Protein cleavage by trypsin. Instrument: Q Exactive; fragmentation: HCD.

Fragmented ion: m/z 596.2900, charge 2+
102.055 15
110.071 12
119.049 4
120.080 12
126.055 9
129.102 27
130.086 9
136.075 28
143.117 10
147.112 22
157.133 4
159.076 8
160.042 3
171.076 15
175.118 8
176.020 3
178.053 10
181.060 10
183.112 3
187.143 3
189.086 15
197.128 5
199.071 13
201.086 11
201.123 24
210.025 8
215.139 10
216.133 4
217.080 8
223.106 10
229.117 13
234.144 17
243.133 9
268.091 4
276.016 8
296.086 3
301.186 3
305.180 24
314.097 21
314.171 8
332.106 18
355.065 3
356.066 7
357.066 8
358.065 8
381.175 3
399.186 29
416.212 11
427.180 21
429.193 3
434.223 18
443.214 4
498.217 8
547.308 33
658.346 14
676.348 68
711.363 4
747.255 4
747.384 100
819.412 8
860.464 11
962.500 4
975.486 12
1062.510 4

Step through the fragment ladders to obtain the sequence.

Neutral mass 1190.565 Da (precursor m/z 596.2900, 2+).

Start at 19.018 (water plus a proton) and follow the y series from the C-terminus:
y1 147.112: +128.094 = K
y2 234.144: +87.032 = S
y3 305.180: +71.036 = A
y4 434.223: +129.043 = E
y5 547.308: +113.085 = L/I
y6 676.348: +129.040 = E
y7 747.384: +71.036 = A
y8 860.464: +113.080 = L/I
y9 975.486: +115.022 = D
From the end of the y ladder to the whole peptide (MH+): 216.09 = a gap that could be D + T, or E + S

b ladder as read from the N-terminus, with a proton (1.007) as the base:
b2 217.080: +216.073 = a gap that could be D + T, or E + S
b3 332.106: +115.026 = D

The steps fix [216.073]DLAELEASK, where a mass stands for residues that they leave open. Leu and Ile weigh the same, so both are written L.

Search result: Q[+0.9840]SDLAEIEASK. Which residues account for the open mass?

Q[+0.9840]S accounts for the 216.073 gap (calc. 216.075).
Calculated mass 1190.567 Da; observed 1190.565 Da.

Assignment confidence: high
Peaks accounted for: 102.055 = a1 | 129.102 = y1-18 | 130.086 = y1-17 | 147.112 = y1 | 159.076 = internal AS | 189.086 = a2 | 199.071 = b2-18 | 201.086 = internal AE | 201.123 = internal DL-28 | 215.139 = internal EI-28 | 216.133 = y2-18 | 217.080 = b2 | 229.117 = internal DL | 234.144 = y2 | 243.133 = internal EI | 305.180 = y3 | 314.097 = b3-18 | 314.171 = internal LAE | 332.106 = b3 | 416.212 = y4-18 | 427.180 = b4-18 | 429.193 = internal DLAE | 434.223 = y4 | 443.214 = internal AEIE | 498.217 = b5-18 | 547.308 = y5 | 658.346 = y6-18 | 676.348 = y6 | 747.384 = y7 | 860.464 = y8 | 975.486 = y9